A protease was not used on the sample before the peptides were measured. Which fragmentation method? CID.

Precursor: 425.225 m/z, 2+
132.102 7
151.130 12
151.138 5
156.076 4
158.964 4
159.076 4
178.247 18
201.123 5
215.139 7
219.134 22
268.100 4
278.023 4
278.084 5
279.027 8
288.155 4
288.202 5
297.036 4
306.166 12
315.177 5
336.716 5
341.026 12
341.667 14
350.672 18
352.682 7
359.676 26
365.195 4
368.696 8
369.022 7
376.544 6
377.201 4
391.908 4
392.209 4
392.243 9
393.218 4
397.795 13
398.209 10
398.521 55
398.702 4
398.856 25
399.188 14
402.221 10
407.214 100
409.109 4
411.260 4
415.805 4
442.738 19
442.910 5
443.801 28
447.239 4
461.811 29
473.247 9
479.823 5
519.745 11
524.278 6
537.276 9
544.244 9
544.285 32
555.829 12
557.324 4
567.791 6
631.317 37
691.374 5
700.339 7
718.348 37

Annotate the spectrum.
y(1) +L 132.102; y(2) +S 219.134; y(3) +S 306.166; y(4) +A 377.201; y(7) +RSA 691.374; b(2) +SA 159.076; b(3) +R 315.177; b(5) +SA 473.247; b(6) +A 544.285; b(7) +S 631.317; b(8) +S 718.348; b(8)²⁺ 359.676; y(2)-H2O 201.123; y(3)-H2O 288.155; b(8)-H2O 700.339; b(8)-H2O²⁺ 350.672

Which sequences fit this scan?
* SARSAASSL	99%

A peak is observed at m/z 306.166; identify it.
m/z 306.166 represents y(3), namely the last 3 residues (SSL), charge 1+.

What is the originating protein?
Nuclear protein MDM1 (MDM1, Q8TC05), residues 686 to 694.